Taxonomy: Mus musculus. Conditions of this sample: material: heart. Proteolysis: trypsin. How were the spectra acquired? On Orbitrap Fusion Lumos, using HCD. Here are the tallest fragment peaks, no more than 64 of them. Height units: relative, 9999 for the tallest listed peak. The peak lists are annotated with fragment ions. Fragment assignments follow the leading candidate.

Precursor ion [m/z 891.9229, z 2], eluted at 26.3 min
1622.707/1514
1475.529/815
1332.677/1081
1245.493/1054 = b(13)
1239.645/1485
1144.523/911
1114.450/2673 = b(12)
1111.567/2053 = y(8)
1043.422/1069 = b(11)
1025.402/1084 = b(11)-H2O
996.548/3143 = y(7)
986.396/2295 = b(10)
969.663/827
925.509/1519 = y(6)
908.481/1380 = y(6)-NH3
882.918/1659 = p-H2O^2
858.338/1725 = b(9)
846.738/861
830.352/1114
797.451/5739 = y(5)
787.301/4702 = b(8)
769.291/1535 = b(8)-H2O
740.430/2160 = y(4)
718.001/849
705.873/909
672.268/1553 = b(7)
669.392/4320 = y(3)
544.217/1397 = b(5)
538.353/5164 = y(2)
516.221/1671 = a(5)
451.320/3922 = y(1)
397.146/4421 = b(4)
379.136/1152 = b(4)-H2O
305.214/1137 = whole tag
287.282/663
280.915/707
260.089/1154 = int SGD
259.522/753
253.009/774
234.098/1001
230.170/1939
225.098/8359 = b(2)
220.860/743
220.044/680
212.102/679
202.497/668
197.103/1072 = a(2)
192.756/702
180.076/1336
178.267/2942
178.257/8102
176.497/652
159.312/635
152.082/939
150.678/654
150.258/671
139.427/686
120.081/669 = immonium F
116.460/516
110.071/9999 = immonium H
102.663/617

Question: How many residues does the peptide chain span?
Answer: 15 amino acid residues.

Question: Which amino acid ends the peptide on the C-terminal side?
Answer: K (lysine).

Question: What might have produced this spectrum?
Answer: HSGDFGADAQGAMSK(+304.21) [high, 99%]

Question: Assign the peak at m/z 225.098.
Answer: m/z 225.098 is b(2): the first 2 residues (HS), charge 1+.